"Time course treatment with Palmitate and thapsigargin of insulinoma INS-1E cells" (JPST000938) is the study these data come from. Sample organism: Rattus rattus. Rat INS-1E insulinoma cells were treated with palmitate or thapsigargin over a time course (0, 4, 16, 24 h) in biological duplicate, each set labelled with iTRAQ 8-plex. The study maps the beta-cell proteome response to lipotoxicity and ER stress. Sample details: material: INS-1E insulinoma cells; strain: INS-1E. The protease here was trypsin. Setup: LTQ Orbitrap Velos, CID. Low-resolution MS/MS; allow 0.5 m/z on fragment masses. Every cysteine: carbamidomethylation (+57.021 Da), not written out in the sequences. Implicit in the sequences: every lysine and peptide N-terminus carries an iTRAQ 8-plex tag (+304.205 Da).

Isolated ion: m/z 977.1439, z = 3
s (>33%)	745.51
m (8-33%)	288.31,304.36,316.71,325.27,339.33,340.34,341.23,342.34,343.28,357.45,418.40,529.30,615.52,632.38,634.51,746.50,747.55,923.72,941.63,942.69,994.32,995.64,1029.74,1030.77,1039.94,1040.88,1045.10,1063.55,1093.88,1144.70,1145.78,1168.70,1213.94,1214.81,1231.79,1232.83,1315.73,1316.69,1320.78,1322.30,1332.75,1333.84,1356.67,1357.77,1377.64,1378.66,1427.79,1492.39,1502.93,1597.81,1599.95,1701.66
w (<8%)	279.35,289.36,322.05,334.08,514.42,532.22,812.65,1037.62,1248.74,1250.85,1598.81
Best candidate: LNEDM[Dioxidation]ACSVAGITSDANVLTNELR
Probability correct: 0.85
Theoretical neutral mass: 2928.4112 Da | Intensity explained: 47% | Bond coverage: 10 of 23 | Source protein: Proteasome subunit alpha type-4 (Psma4, P21670) | Protein positions: 68-91 | Order taken from the database: N2-V9, G11-I12, A16-V18, T20-E22, L23-R24
Peak assignments: y6 745.51, y11 1231.79, y5 632.38, y12 1332.75, b12 1597.81, y6 13C 746.50, y8-NH3 941.63, y2 288.31, y12 13C 1333.84, b1 418.40, y11 13C 1232.83, y9 1029.74, y10 1144.70, b10 1427.79, y12-NH3 1315.73, y14 1502.93, y8-NH3 13C 942.69, b9 1356.67, y5²⁺ 316.71, b12 13C 1598.81